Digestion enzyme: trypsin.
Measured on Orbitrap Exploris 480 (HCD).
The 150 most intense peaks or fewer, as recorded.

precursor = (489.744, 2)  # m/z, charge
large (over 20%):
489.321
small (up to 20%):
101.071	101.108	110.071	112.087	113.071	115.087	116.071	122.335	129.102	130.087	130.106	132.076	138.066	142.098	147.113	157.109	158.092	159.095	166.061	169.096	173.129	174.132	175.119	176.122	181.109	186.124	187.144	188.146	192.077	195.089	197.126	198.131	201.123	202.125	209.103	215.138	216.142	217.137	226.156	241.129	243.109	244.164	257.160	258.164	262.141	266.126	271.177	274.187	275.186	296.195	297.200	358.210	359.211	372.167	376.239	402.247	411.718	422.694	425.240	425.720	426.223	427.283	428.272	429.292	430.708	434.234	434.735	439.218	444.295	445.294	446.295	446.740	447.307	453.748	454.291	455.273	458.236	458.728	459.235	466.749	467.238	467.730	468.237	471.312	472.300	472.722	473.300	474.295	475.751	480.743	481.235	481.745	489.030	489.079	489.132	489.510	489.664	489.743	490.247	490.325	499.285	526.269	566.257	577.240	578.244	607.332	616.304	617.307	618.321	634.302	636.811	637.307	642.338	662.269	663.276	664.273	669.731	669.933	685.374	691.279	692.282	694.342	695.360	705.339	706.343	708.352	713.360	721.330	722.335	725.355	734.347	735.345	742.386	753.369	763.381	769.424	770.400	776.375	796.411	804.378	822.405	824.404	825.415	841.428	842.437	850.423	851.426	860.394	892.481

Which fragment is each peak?
immonium R-NH3 at 112.087, y1-H2O+ at 157.109, y1-NH3+ at 158.092, y1-NH3+ iso1 at 159.095, y1+ at 175.119, y1+ iso1 at 176.122, b2-NH3+ at 241.129, y2-NH3+ at 271.177, y3+ at 402.247, y7-NH3++ at 430.708, y7++ at 439.218, precursor-H2O++ at 480.743, precursor-NH3++ at 481.235, precursor++ at 489.743, precursor++ iso1 at 490.247, b5+ at 577.240, b5+ iso1 at 578.244, y5+ at 618.321, b6+ at 691.279, b6+ iso1 at 692.282, y6+ at 721.330, y6+ iso1 at 722.335, a7+ at 776.375, b7+ at 804.378, y7-NH3+ at 860.394

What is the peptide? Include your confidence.
TRCTDNLR [secure, 99%]